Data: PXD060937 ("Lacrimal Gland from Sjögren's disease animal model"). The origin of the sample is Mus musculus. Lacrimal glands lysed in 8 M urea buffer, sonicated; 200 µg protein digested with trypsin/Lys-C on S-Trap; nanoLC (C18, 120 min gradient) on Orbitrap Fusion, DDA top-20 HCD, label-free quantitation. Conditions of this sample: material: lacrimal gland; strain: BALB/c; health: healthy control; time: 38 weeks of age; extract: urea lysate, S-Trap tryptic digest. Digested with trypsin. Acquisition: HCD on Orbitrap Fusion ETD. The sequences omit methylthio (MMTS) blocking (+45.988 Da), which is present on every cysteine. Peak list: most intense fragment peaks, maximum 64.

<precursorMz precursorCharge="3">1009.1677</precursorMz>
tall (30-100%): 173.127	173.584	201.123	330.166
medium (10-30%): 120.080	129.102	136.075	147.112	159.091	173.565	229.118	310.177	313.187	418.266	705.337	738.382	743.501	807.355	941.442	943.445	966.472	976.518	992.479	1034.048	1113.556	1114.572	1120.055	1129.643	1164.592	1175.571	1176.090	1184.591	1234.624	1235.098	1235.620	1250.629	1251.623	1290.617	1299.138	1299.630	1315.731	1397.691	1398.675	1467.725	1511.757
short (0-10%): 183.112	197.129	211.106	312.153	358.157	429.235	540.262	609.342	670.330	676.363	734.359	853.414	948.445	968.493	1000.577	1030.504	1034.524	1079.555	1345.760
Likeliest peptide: TVEVETQGDDLQSLLFHFLDEWLYK
Est. probability: 0.99
Modifications: none
Elemental formula: C140H205N31O44
Matched intensity: 52%
Backbone bonds with an ion: 16 of 24
Neutral mass: 3024.481 Da
Interpreted peaks:
120.080 imm(F)
129.102 y1-H2O+
136.075 imm(Y)
147.112 y1+
159.091 imm(W)
173.127 a2+
183.112 b2-H2O+
201.123 b2+
211.106 internal-VE-H2O
229.118 internal-VE
310.177 y2+
312.153 b3-H2O+
330.166 b3+
429.235 b4+
540.262 b5-H2O+
609.342 y4+
738.382 y5+
853.414 y6+
948.445 b17-NH3++
976.518 y15++
1030.504 b18++
1034.048 y16++
1113.556 y8+
1120.055 y18++
1175.571 y19-NH3++
1234.624 y20++
1250.629 y9+
1251.623 y9+ iso1
1290.617 y21-NH3++
1299.138 y21++
1299.630 y21++ iso1
1397.691 y10+